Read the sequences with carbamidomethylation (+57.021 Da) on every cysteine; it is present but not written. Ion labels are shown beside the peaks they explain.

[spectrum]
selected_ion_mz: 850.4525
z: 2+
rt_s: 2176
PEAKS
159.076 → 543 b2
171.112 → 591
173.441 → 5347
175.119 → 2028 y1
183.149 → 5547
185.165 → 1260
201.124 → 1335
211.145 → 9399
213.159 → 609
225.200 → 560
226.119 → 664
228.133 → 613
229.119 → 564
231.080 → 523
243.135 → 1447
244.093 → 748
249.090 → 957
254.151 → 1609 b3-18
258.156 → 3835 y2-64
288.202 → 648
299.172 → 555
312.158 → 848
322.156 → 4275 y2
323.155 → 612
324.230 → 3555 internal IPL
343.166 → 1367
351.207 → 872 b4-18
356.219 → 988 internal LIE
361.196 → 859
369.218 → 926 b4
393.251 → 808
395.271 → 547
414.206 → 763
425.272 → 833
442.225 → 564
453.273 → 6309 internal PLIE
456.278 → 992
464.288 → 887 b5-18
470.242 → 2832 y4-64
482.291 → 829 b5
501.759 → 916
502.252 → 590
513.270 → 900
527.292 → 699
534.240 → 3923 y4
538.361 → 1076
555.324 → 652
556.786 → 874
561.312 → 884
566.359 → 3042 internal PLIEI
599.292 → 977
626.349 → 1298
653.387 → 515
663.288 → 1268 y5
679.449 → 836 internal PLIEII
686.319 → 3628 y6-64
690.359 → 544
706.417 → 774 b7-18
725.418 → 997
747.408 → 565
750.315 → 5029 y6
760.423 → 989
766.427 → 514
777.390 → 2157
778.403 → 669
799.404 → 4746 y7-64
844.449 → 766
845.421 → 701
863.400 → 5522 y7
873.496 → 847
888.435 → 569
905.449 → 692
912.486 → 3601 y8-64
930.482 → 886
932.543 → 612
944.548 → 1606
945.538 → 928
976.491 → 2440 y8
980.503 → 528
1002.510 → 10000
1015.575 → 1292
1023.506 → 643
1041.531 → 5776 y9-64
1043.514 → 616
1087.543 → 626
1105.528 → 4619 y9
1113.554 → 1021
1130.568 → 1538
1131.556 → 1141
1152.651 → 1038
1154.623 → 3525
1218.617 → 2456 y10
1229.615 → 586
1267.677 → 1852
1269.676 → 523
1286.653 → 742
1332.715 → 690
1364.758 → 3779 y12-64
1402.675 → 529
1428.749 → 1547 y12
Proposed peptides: {"ASIPLIEIISEPDM(ox)R": "99%"}
Mods: oxidation on M14 | Formula: C74H126N18O25S | Monoisotopic mass: 1698.8862 Da | Mass error: +2.5 ppm | Share of listed intensity explained: 48% | Bond coverage: 12 of 14 | From protein: Aspartyl/glutamyl-tRNA(Asn/Gln) amidotransferase subunit B (gatB, Q8R680) | Location: 148-162 | Measured neutral mass: 1698.890 Da

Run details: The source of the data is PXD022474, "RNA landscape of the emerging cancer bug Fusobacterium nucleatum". The sample was obtained from Fusobacterium nucleatum subsp. nucleatum ATCC 23726. Sample details: strain: ATCC 23726. Proteolysis was carried out with trypsin. Fragmentation: HCD; instrument: Orbitrap Fusion.